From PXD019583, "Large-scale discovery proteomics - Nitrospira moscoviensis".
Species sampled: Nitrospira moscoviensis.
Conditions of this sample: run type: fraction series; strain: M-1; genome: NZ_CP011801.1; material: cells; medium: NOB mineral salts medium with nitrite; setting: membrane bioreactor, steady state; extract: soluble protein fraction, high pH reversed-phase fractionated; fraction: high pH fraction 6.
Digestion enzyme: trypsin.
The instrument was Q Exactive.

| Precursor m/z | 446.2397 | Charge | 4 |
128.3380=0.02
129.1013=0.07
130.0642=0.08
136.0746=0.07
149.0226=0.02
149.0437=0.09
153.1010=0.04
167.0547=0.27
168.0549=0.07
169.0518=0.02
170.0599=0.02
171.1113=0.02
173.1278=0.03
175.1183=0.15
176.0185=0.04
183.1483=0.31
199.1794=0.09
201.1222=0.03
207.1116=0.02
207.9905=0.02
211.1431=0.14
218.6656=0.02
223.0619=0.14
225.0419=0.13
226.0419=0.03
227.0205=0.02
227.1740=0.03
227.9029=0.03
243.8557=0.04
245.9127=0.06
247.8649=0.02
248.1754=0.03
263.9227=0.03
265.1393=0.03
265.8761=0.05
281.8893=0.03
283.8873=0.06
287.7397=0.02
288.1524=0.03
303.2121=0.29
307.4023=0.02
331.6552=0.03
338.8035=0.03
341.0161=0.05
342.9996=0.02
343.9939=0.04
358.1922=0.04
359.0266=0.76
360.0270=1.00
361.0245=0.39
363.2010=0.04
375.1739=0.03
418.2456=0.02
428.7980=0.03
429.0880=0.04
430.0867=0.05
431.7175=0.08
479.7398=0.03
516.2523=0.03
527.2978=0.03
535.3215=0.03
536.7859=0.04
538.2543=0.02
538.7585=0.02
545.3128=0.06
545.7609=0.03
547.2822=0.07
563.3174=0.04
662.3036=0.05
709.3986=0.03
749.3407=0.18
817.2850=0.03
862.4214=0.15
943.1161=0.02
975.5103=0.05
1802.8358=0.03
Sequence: KFSLSFPLLSDEDKR
Confidence: very strong, 99%
Not ruled out: none close
Chemical formula: C81H128N20O25
Error: -3.5 ppm
Cleavages seen: 11 of 14
From protein: thioredoxin-dependent peroxiredoxin (bcp, A0A0K2GAH9)
Taxon: Nitrospira moscoviensis
Precursor neutral mass: 1780.930 Da
Residues whose order the peaks leave open: K1-S3, L4-S5
Ions assigned:
175.1183  y1
248.1754  a2
265.1393  y4-18^2+
288.1524  y7^3+
303.2121  y2
331.6552  y5^2+
358.1922  y9^3+
363.2010  b3
375.1739  y6^2+
418.2456  y3
431.7175  y7^2+
479.7398  y8-17^2+
535.3215  a5
536.7859  y9^2+
545.3128  b5-18
547.2822  y4
563.3174  b5
662.3036  y5
749.3407  y6
862.4214  y7
975.5103  y8